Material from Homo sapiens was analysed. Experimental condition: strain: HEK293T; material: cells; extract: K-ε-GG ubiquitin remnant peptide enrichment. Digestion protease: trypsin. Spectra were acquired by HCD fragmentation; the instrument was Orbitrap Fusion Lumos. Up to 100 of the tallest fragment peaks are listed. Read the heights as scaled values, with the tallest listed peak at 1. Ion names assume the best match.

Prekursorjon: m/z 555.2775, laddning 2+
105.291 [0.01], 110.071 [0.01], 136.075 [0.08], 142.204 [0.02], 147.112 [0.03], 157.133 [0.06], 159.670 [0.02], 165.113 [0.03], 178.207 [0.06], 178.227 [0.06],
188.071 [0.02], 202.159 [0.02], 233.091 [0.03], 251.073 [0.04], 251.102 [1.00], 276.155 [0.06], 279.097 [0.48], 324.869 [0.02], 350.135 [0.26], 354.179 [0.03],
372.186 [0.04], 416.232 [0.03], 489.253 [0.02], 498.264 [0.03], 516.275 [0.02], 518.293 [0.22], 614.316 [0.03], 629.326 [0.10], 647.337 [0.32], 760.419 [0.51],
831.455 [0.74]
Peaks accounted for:
y(1) 147.11
y(2) 276.16
y(3) 518.29
y(4) 647.34
y(5) 760.42
y(6) 831.46
y(6)(2+) 416.23
b(2) 279.10
b(3) 350.14
y(4)-H2O 629.33
y(7)-NH3(2+) 489.25
a(2) 251.10
internal EK(gg)-H2O 354.18
internal EK(gg) 372.19
internal LEK(gg)E 614.32
immonium Y 136.08
Peptide: DYALEK(gg)EK
Posterior probability: 95%
Other candidates: nothing close
PTMs: a diglycine remnant of ubiquitin on K6 | Chemical formula: C48H76N12O18 | Error: +0.4 ppm | Intensity explained: 90% | Order not shown by the fragments: D1-Y2